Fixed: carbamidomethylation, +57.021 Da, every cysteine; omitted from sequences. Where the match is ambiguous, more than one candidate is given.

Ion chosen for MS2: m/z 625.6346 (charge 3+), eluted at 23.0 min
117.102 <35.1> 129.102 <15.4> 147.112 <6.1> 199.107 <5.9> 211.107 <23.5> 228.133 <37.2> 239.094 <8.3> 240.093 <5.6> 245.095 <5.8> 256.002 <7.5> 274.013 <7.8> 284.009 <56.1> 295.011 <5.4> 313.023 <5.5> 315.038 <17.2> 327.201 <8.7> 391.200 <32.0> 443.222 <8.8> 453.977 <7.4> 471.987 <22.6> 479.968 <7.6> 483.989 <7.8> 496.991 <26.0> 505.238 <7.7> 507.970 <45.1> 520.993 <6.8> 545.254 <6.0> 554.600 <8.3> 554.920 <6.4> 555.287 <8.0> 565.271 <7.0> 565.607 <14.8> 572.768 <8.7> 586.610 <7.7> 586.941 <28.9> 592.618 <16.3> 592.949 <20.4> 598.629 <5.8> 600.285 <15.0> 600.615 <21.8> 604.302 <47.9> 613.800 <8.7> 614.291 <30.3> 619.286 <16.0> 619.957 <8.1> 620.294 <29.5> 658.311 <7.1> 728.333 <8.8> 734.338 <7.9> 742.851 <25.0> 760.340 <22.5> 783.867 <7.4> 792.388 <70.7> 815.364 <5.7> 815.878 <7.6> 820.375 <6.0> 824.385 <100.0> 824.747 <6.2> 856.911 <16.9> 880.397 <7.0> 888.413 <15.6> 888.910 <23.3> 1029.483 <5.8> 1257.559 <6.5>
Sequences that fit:
- VQKEREDEELNNPM(+15.99)K [99%]
Share of listed intensity explained: 49%
Bonds covered: 8 of 14
Protein match: Splicing factor YJU2 (YJU2, Q9BW85)
Organism: Homo sapiens
Assignments: y1 +K 147.11, y3 +PM(+15.99) 391.20, y4 +N 505.24, y5 +N 619.29, y12²⁺ 760.34, y13²⁺ +K 824.39, y14²⁺ +Q 888.41, b2 +VQ 228.13, b7²⁺ 443.22, b12²⁺ 742.85, y1-H2O 129.10, y3-CH4SO 327.20, y5-CH4SO 555.29, y12-CH4SO²⁺ 728.33, y13-CH4SO²⁺ 792.39, y13-NH3²⁺ 815.88, b2-NH3 211.11, b10-NH3²⁺ 620.29, b12-NH3²⁺ 734.34, parent-CH4SO³⁺ 604.30, parent-NH3³⁺ 619.96, y14²⁺ M+1 888.91

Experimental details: Source organism: Homo sapiens. Proteins were subjected to digestion with trypsin. The method of fragmentation was HCD.